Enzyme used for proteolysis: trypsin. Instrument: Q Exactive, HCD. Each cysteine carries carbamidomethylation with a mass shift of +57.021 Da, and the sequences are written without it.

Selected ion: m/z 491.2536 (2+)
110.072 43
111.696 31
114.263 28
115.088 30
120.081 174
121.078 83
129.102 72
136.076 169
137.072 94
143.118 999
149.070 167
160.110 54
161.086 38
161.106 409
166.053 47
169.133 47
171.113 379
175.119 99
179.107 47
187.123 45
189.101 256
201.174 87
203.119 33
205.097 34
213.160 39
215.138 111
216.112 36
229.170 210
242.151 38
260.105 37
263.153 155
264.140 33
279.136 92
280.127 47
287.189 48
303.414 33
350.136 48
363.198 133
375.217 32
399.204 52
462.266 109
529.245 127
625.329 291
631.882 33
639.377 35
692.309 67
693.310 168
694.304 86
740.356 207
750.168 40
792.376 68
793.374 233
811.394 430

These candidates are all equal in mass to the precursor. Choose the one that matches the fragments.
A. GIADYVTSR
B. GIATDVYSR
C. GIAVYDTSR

Answer: A (GIADYVTSR).

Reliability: confident
Peak labels: a2 at 143.12, y7 at 811.39, b2 at 171.11, y5 at 625.33, y6 at 740.36, immonium Y at 136.08, y3 at 363.20, y4 at 462.27, y1 at 175.12, internal ADY at 350.14, b3 at 242.15